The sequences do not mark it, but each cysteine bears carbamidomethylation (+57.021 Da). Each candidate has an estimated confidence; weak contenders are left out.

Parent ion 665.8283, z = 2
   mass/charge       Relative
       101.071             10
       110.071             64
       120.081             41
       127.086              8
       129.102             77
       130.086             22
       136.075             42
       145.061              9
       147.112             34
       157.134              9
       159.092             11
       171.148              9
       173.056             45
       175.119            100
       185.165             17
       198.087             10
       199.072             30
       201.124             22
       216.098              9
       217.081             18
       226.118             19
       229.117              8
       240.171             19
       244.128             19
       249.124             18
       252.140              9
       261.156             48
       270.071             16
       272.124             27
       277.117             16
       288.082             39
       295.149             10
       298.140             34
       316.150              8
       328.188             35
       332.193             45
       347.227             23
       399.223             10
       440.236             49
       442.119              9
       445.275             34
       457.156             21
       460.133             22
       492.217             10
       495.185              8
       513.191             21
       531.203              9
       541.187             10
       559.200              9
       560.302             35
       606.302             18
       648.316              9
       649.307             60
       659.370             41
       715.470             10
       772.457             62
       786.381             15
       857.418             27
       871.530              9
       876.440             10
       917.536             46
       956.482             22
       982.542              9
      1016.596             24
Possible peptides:
1. DGDDGVIVDIANK	confident, 99%
Calculated mass: 1329.6412 Da | Explained intensity: 42% | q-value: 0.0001 | Observed mass: 1329.642 Da
Assigned peaks:
- y1, 147.112
- y2, 261.156
- y3, 332.193
- y4, 445.275
- y5, 560.302
- y6, 659.370
- y7, 772.457
- y8, 871.530
- b2, 173.056
- b3, 288.082
- b5, 460.133
- b6, 559.200
- y1-H2O, 129.102
- y1-NH3, 130.086
- y2-NH3, 244.128
- b3-H2O, 270.071
- b5-H2O, 442.119
- b6-H2O, 541.187
- a2, 145.061
- a6, 531.203
- internal-DGV, 272.124
- internal-IVD, 328.188
- internal-VDIA, 399.223

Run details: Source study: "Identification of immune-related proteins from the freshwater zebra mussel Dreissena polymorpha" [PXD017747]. Sampled organism(s): Dreissena polymorpha. Protease for the digest: trypsin. Data were collected on Q Exactive HF.